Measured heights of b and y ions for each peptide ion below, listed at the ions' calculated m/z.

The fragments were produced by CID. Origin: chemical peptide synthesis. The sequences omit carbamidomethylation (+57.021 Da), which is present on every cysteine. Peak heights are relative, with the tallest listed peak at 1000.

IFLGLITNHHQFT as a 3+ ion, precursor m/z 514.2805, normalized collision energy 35
261.160   683 [b2]
266.629   1 [y4²⁺]
267.134   16 [y2]
335.159   1 [y5²⁺]
374.244   89 [b3]
392.180   6 [y6²⁺]
395.193   16 [y3]
431.265   19 [b4]
442.704   32 [y7²⁺]
505.295   6 [b9²⁺]
532.251   9 [y4]
544.349   21 [b5]
555.788   52 [y9²⁺]
584.299   711 [y10²⁺]
637.854   1 [b11²⁺]
657.433   9 [b6]
669.310   9 [y5]
711.388   66 [b12²⁺]
714.375   1000 [y12²⁺]
758.481   1 [b7]
783.353   21 [y6]
872.524   1 [b8]
884.401   27 [y7]
997.485   6 [y8]
1009.583   1 [b9]
1110.569   1 [y9]
1146.642   1 [b10]
1167.591   1 [y10]

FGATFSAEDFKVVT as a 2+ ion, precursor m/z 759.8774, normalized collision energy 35
219.134   17 [y2]
276.134   21 [b3]
318.202   11 [y3]
377.182   32 [b4]
419.221   1 [y7²⁺]
446.297   60 [y4]
498.256   2 [y9²⁺]
524.250   45 [b5]
593.366   90 [y5]
601.280   68 [b11²⁺]
611.282   24 [b6]
622.314   8 [y11²⁺]
650.814   851 [b12²⁺]
682.320   78 [b7]
686.343   282 [y13²⁺]
700.348   1000 [b13²⁺]
708.393   64 [y6]
811.362   75 [b8]
837.435   76 [y7]
908.472   101 [y8]
926.389   105 [b9]
995.504   157 [y9]
1073.457   97 [b10]
1142.573   71 [y10]
1201.552   145 [b11]
1243.620   23 [y11]
1300.621   376 [b12]
1314.658   4 [y12]
1371.679   1 [y13]
1399.689   31 [b13]

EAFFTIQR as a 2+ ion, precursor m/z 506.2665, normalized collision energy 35
175.119   171 [y1]
201.087   56 [b2]
303.178   440 [y2]
332.692   42 [y5²⁺]
348.155   71 [b3]
406.227   262 [y6²⁺]
416.262   377 [y3]
441.745   6 [y7²⁺]
495.224   41 [b4]
517.309   1000 [y4]
596.271   19 [b5]
664.378   391 [y5]
709.356   20 [b6]
811.446   172 [y6]
837.414   29 [b7]
882.483   3 [y7]

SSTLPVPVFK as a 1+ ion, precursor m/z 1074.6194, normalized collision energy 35
389.203   3 [b4]
393.250   82 [y3]
486.256   6 [b5]
490.302   1000 [y4]
585.324   51 [b6]
589.371   18 [y5]
682.377   8 [b7]
686.424   655 [y6]
781.445   55 [b8]
799.508   69 [y7]
900.555   58 [y8]
928.514   49 [b9]
987.587   16 [y9]

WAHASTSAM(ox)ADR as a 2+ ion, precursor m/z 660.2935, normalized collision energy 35
258.124   6 [b2]
290.146   16 [y2]
361.183   21 [y3]
371.169   3 [b7²⁺]
395.183   143 [b3]
427.687   3 [y8²⁺]
463.206   2 [y9²⁺]
466.220   109 [b4]
480.206   2 [b9²⁺]
508.218   65 [y4]
531.735   1000 [y10²⁺]
553.252   47 [b5]
567.254   84 [y11²⁺]
573.238   6 [b11²⁺]
579.255   49 [y5]
654.299   5 [b6]
666.288   24 [y6]
741.331   18 [b7]
767.335   118 [y7]
812.369   21 [b8]
854.367   430 [y8]
925.404   322 [y9]
959.404   17 [b9]
1030.441   7 [b10]
1062.463   43 [y10]
1133.500   8 [y11]
1145.468   46 [b11]

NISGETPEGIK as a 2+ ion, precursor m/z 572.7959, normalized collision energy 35
228.134   235 [b2]
260.197   1 [y2]
272.160   6 [y5²⁺]
315.166   106 [b3]
317.218   13 [y3]
372.188   15 [b4]
387.206   1 [y7²⁺]
415.716   11 [y8²⁺]
446.261   1 [y4]
459.232   15 [y9²⁺]
501.230   64 [b5]
515.774   168 [y10²⁺]
543.314   72 [y5]
602.278   33 [b6]
644.361   142 [y6]
773.404   71 [y7]
828.373   10 [b8]
830.425   376 [y8]
885.395   3 [b9]
917.457   1000 [y9]
998.479   45 [b10]
1030.542   3 [y10]